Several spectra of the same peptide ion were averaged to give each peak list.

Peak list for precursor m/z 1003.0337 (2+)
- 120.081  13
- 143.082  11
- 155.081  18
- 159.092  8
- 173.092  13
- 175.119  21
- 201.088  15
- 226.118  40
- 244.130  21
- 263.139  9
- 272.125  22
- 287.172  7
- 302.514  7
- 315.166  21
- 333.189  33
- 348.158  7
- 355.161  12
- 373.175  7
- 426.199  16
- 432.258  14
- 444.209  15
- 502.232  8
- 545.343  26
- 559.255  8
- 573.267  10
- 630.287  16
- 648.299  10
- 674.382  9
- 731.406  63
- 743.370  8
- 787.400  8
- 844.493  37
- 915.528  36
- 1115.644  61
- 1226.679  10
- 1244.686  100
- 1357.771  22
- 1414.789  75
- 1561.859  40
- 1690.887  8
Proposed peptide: ATAAEFGIELSAIGELVSAR
How sure: near certain, 99%
Modifications: none; Elemental formula: C88H145N23O30; Bond coverage: 16 of 19; Order taken from the database: A1-T2, L10-S11, S18-A19
Ions assigned: 120.08 immonium F; 143.08 internal-AA; 155.08 b2-H2O; 173.09 b2; 175.12 y1; 201.09 internal-AE; 226.12 b3-H2O; 244.13 b3; 272.13 internal-AAE; 287.17 a4; 315.17 b4; 333.19 y3; 348.16 internal-AEF; 373.18 internal-TAAE; 426.20 b5-H2O; 432.26 y4; 444.21 b5; 545.34 y5; 573.27 b6-H2O; 630.29 b7-H2O; 648.30 b7; 674.38 y6; 731.41 y7; 743.37 b8-H2O; 844.49 y8; 915.53 y9; 1115.64 y11; 1226.68 y12-H2O; 1244.69 y12; 1357.77 y13; 1414.79 y14; 1561.86 y15

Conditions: Source species: Escherichia coli. Note that fragmentation was by HCD.